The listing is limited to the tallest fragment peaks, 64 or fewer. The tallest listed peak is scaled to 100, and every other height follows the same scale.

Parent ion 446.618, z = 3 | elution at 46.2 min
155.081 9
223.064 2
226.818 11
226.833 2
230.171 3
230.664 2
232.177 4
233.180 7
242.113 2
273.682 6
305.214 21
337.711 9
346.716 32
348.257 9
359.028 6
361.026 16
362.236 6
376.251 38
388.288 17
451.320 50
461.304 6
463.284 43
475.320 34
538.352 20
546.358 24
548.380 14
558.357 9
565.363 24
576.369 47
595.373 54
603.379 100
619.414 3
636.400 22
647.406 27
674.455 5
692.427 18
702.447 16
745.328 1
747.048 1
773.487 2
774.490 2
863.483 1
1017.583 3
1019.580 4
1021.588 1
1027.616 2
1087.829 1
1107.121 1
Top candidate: [+304.2071]-AVAGVANK[+304.2071]
Estimated confidence: 99%
Modified residues: a TMTpro tag on the N-terminus and a TMTpro tag on K8; Formula: C47[13C]14H106N12[15N]4O16; Calculated mass: 1336.8324 Da
Fragment assignments: 603.38 is b4, 451.32 is y1, 376.25 is b1, 475.32 is b2, 565.36 is y2, 546.36 is b3, 636.40 is y3, 305.21 is intact tag, 702.45 is b5, 348.26 is a1, 674.46 is a5, 773.49 is b6

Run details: The sample was digested using trypsin. The experiment used Orbitrap Fusion Lumos as its mass spectrometer.